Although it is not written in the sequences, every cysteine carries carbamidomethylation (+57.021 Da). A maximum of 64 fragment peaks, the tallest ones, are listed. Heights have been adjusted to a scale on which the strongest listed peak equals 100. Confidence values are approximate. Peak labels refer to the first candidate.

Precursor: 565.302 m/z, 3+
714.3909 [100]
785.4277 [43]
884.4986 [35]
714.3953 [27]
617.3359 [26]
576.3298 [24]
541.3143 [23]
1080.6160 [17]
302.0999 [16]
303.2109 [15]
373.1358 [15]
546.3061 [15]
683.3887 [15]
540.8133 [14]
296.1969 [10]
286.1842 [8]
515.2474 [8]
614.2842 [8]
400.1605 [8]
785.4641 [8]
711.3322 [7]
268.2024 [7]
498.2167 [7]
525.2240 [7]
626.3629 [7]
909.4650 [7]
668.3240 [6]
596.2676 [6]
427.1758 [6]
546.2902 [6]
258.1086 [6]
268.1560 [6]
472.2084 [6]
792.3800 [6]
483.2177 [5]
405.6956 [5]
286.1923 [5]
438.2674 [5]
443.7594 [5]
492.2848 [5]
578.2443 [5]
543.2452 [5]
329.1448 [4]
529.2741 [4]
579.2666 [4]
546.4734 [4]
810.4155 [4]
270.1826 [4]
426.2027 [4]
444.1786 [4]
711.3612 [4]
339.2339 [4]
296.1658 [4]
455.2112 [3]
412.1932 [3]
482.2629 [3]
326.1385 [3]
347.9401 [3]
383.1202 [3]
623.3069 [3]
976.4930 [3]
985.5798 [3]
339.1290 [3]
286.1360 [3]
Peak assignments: y2 +KR at 303.21 | y5 +AGD at 546.31 | y6 +A at 617.34 | y7 +P at 714.39 | y8 +A at 785.43 | y9 +V at 884.50 | y10^2 +V at 492.28 | y11 +P at 1080.62 | y11^2 at 540.81 | y12^2 +A at 576.33 | y14^2 +DV at 683.39 | b4 at 329.14 | b5 +D at 444.18 | b6 +V at 543.25 | b7 +A at 614.28 | b8 +P at 711.33 | b10 +VV at 909.47 | y2-NH3 at 286.18 | y5-NH3 at 529.27 | b6-H2O at 525.22 | b7-H2O at 596.27 | b9-H2O at 792.38 | a6 at 515.25 | AGE internal at 258.11 | VVA internal at 270.18 | PVV internal at 296.20 | GED internal at 302.10 | AGED internal at 373.14
ID: AAGEDVAPVVAPAAGDKR
Reliability: 0.99
Other contenders: -
Modified residues: none
Molecular formula: C72H120N22O25
Calculated monoisotopic mass: 1692.8795 Da
Bond coverage: 11 of 17
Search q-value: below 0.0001
Protein match: Poly(3-hydroxyalkanoate) polymerase (CCNA_01444, A0A0H3C9D4)
Residues whose order the peaks leave open: A1-E4, A14-D16, K17-R18

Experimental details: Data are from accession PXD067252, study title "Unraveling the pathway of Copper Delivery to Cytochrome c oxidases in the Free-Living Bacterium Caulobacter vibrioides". Organism: Caulobacter vibrioides NA1000. Recorded for this sample: strain: NA1000; material: whole cells. The digesting enzyme was trypsin. Spectra from timsTOF Pro.